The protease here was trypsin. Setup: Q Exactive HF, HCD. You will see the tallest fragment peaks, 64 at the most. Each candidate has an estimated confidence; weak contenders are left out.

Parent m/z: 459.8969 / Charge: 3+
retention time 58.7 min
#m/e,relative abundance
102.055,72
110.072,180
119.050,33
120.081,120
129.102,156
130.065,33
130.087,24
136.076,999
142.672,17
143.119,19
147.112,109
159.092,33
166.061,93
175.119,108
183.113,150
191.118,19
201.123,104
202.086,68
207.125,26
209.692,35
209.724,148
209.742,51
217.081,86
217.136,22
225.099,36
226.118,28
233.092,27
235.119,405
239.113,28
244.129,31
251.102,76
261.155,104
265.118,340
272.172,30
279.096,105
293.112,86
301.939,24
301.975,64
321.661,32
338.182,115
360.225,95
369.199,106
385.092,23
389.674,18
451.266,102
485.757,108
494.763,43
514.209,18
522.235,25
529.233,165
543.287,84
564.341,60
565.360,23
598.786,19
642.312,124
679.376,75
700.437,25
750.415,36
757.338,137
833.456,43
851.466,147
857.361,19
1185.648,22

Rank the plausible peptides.
YEPHTADLLYR (99%)

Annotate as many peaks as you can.
102.055,Imm-E
110.072,Imm-H
136.076,Imm-Y
175.119,y1
207.125,int. PH-28
235.119,int. PH
239.113,int. HT
265.118,a2
293.112,b2
338.182,y2
451.266,y3
485.757,y8-18^2
494.763,y8^2
543.287,y9^2
679.376,y5
750.415,y6
833.456,y7-18
851.466,y7

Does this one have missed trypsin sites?
No.